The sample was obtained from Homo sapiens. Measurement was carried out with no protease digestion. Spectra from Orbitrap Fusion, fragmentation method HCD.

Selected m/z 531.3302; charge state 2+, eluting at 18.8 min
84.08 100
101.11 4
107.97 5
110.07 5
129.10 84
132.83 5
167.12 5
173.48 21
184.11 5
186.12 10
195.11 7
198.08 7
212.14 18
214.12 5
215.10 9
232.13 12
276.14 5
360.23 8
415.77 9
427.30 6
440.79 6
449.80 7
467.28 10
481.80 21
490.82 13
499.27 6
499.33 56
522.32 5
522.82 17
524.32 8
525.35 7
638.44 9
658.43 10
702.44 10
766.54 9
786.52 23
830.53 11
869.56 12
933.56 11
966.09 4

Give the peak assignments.
m/z 232.13: y2
m/z 360.23: y3
m/z 658.43: y6
m/z 786.52: y7
m/z 933.56: y8
m/z 467.28: y8^2
m/z 276.14: b2
m/z 702.44: b6
m/z 830.53: b7
m/z 415.77: b7^2
m/z 214.12: y2-H2O
m/z 215.10: y2-NH3
m/z 869.56: y8-CH4SO
m/z 212.14: b2-CH4SO
m/z 525.35: b5-CH4SO
m/z 638.44: b6-CH4SO
m/z 766.54: b7-CH4SO
m/z 101.11: a1
m/z 499.33: precursor-CH4SO^2
m/z 522.32: precursor-H2O^2
m/z 522.82: precursor-NH3^2
m/z 427.30: internal KGKL
m/z 84.08: Imm-K-NH3

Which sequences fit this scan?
{"KM(+15.99)KGKLKNV": "almost certain, 99%"}

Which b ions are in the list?
b2, b6 and b7.